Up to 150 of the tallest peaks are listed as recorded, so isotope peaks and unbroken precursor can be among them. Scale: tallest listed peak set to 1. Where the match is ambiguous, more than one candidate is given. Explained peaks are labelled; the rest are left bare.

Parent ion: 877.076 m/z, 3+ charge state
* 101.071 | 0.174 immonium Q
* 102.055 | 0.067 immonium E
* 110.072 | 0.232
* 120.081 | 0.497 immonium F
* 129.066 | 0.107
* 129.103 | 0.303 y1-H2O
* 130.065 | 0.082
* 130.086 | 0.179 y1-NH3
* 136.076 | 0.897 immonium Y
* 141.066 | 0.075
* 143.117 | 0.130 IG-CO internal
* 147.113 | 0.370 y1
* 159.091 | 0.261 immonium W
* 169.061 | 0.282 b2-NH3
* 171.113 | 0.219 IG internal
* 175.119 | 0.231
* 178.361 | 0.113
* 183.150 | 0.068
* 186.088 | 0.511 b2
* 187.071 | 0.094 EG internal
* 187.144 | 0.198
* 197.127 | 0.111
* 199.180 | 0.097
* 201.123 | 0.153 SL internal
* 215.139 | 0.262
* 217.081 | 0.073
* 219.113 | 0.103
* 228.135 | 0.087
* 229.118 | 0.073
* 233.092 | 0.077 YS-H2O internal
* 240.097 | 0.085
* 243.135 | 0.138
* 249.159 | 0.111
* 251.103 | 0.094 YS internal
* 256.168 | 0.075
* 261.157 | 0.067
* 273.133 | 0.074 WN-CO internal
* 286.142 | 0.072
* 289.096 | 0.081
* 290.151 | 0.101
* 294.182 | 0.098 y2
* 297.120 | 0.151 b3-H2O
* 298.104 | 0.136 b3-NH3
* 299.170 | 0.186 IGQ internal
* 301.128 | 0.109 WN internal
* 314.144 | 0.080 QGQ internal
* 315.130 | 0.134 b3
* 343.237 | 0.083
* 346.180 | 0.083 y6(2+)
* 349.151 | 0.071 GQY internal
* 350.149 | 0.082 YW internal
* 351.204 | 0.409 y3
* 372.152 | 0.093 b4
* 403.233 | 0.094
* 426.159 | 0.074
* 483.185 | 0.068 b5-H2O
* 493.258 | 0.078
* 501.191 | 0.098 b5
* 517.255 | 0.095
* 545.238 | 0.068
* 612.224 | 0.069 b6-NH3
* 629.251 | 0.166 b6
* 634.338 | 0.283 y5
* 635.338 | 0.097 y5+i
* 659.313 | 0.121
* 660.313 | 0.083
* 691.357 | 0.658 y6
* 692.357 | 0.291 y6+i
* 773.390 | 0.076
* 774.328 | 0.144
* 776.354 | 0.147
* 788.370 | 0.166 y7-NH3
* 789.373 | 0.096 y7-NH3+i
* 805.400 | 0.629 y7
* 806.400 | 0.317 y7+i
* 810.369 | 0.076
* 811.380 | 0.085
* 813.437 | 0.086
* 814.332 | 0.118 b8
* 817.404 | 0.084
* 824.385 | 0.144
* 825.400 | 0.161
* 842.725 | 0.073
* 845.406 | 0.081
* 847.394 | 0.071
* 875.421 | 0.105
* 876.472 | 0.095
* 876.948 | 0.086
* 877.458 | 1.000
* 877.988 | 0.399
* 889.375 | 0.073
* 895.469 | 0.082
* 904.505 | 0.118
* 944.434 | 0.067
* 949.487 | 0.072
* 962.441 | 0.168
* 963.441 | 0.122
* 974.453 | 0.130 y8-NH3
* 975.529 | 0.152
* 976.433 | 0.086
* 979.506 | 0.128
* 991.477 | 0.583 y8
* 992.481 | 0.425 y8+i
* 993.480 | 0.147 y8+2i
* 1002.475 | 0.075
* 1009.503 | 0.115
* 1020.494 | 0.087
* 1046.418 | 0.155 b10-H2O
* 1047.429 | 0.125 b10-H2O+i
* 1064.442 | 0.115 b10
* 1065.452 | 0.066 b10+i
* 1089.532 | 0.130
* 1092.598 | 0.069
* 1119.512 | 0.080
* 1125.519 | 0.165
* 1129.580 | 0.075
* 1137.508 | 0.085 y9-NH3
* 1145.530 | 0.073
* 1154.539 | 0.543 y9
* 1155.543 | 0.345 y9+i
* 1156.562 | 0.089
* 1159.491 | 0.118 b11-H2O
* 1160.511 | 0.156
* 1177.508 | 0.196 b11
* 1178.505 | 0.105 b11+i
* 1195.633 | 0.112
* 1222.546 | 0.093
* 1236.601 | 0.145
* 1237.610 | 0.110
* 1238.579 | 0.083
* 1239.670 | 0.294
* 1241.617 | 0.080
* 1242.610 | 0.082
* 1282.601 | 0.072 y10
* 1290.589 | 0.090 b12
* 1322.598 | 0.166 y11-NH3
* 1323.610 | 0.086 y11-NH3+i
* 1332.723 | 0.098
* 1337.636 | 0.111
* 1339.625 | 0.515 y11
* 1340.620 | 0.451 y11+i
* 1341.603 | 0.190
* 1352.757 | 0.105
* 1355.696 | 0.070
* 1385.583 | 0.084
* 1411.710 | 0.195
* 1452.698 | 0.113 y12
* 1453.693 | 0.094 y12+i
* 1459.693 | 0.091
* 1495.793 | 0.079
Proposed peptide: GQEGEQGQYSLIGQYWNGPWGFK, probability 0.99
Mods: none | Elemental formula: C121H165N31O36 | Cleavages seen: 18 of 22 | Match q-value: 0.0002 | Source protein: Porin, putative (VC_0972, Q9KTD0) | Location: 264-286 | Species: Vibrio cholerae | Measured neutral mass: 2628.206 Da

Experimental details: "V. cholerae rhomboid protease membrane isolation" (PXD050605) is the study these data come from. Organism: Vibrio cholerae O1 biovar El Tor str. N16961. The sample: strain: N16961; material: membrane fraction; fraction: gel band 10. Digested with trypsin. Analysis was carried out on Orbitrap Fusion Lumos.